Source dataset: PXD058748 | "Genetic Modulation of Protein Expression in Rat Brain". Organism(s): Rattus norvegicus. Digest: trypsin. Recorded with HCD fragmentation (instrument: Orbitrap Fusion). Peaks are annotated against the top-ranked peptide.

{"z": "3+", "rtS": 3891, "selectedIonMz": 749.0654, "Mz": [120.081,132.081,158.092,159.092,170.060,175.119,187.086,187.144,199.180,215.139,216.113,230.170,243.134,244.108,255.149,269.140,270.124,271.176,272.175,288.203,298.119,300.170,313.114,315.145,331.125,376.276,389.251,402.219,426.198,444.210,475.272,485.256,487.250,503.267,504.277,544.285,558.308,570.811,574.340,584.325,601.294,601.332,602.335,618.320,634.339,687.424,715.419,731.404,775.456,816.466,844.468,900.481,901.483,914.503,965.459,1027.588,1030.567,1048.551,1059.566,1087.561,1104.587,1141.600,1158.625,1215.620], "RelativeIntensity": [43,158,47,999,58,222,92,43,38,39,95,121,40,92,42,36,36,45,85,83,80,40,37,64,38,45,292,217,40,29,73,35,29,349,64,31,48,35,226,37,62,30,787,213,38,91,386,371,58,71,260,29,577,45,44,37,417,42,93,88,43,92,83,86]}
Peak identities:
175.12  y1 +R
288.20  y2 +L
389.25  y3 +T
504.28  y4 +D
618.32  y5 +N
731.40  y6 +I
1030.57  y8 +WL
1158.63  y9 +Q
402.22  b2 +[TMT6plex]-GD
503.27  b3 +T
602.34  b4 +V
715.42  b5 +I
844.47  b6 +E
901.48  b7 +G
1087.56  b8 +W
1215.62  b9 +Q
158.09  y1-NH3
271.18  y2-NH3
487.25  y4-NH3
601.29  y5-NH3
1141.60  y9-NH3
570.81  y9-H2O++
485.26  b3-H2O
584.33  b4-H2O
475.27  a3
574.34  a4
687.42  a5
816.47  a6
1059.57  a8
187.14  internal TL-CO
215.14  internal TL
216.11  internal GW-CO
243.13  internal IE
244.11  internal GW
272.18  internal WL-CO
300.17  internal WL
313.11  internal NDT-H2O
315.15  internal WQ
331.13  internal NDT
444.21  internal INDT
159.09  imm. W
230.17  tag ion
Possible sequences: {"[TMT6plex]-GDTVIEGWQWLINDTLR": 0.99}
Modifications: a TMT 6/10/11-plex tag on the N-terminus
Molecular formula: C99[13C]4H158N25[15N]O30
Precursor error: +0.1 ppm
Precursor neutral mass: 2244.174 Da
Order not fixed by the main ion series: G1-D2, W10-L11